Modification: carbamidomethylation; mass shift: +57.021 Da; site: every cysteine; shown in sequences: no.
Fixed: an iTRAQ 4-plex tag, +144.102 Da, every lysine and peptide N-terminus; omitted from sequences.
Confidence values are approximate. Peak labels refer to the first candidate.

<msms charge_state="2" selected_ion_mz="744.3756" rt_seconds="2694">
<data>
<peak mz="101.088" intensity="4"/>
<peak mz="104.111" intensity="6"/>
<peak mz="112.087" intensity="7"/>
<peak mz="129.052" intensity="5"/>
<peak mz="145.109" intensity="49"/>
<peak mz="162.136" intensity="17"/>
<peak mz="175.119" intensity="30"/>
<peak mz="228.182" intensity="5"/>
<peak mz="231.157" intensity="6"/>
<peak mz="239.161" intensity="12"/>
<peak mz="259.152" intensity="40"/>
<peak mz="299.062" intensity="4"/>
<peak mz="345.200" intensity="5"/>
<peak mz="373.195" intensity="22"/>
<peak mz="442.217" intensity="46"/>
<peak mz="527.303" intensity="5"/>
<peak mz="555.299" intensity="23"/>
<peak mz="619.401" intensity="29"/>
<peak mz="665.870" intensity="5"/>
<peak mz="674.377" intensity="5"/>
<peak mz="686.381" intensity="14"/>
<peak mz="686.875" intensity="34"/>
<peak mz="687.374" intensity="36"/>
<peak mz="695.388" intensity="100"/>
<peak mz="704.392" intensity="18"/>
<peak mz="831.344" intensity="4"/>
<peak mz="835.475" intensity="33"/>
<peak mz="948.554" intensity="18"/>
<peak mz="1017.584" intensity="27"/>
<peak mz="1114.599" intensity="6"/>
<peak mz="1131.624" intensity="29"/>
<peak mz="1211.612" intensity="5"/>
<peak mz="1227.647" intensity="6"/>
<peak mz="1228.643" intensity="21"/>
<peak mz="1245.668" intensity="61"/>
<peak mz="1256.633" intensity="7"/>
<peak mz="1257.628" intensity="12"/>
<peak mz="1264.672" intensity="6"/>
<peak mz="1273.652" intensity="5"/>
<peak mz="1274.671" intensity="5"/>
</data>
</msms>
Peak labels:
175.119,y1 +R
619.401,y4 +AKT
835.475,y6 +SE
948.554,y7 +I
259.152,b1 +N
373.195,b2 +N
1017.584,y8-H3PO4
1131.624,y9-H3PO4
442.217,b3-H3PO4
555.299,b4-H3PO4
231.157,a1
345.200,a2
695.388,precursor-H3PO4^2+
112.087,immonium R-NH3
145.109,tag ion
Peptide call: NNS[Phospho]ISEAKTR
Certainty: confident
Calculated mass: 1486.7385 Da | Intensity explained: 60% | Protein's organism: Mus musculus | Neutral mass: 1486.737 Da

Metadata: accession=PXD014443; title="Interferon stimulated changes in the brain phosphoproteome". Species sampled: Mus musculus. Experimental condition: material: primary astrocytes; extract: singly phosphorylated peptides; fraction: 2. The digesting enzyme was trypsin. Data were collected on Q Exactive.